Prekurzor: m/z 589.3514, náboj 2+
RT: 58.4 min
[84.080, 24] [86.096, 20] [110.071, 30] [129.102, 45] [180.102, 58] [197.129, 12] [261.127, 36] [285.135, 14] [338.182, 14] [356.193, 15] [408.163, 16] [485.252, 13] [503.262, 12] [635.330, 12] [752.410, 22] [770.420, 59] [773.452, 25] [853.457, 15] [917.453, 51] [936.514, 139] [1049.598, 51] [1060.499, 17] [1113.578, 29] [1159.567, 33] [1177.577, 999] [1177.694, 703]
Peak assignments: y7 = 773.452; y8 = 936.514; y9 = 1049.598; prec = 1177.694; imm(K-17) = 84.080; imm(L/I) = 86.096
Assignment: KIYGSDRILL (fairly confident, 90%)
PTMs: none
Theoretical neutral mass: 1176.6867 Da
Error: +1.3 ppm
Backbone bonds with an ion: 3 of 9
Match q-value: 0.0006
Protein match: Dolichol-phosphate mannosyltransferase subunit 1 (DPM1, O60762)
Protein positions: 80-89
Protein's organism: Homo sapiens
Precursor neutral mass: 1176.688 Da

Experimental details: The origin of the sample is Homo sapiens. Recorded for this sample: run type: fraction series; strain: SK-N-MC expressing HLA-A*02:01; material: cells; health: Ewing sarcoma; treatment: untreated; extract: HLA class I peptides (bb7.2 immunoprecipitation); fraction: 4. Which protease was used? None; the peptides were measured undigested. Mass spectrometer: Orbitrap Fusion.